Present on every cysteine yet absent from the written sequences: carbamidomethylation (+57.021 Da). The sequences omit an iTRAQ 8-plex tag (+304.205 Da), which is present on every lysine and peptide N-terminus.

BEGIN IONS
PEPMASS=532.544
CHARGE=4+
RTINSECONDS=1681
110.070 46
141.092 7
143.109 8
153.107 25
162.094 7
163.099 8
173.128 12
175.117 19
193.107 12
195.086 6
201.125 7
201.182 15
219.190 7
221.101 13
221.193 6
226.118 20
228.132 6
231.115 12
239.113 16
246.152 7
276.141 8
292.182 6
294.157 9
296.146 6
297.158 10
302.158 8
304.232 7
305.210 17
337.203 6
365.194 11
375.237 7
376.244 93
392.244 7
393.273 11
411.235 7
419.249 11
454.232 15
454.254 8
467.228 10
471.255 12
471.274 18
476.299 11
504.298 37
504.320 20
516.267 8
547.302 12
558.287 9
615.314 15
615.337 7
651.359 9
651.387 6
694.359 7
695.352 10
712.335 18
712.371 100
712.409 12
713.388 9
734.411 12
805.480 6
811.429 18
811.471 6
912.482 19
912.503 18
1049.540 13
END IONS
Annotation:
175.117,y1
246.152,y2
471.274,y4
558.287,y5
615.314,y6
712.371,y7
811.429,y8
912.482,y9
1049.540,y10
376.244,b1
504.298,b2
651.387,b3
454.232,y4-17
694.359,y7-18
695.352,y7-17
516.267,y10-18^2+
734.411,b4-18
476.299,a2
221.101,int HT-18
228.132,int VAG
239.113,int HT
110.070,H immonium
305.210,intact tag
Call: AQFTVAGVHTVPGSPQAR, 99%
Monoisotopic mass: 2126.1539 Da | From protein: Tensin 1 (TNS1, A0ABI7Y9K7) | Residues: 1330-1347

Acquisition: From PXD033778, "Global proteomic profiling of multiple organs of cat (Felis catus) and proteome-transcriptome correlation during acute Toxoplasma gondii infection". The sample comes from Felis catus. Sample details: time: 7 days post-infection. Protease for the digest: trypsin. MS/MS acquired on TripleTOF 5600.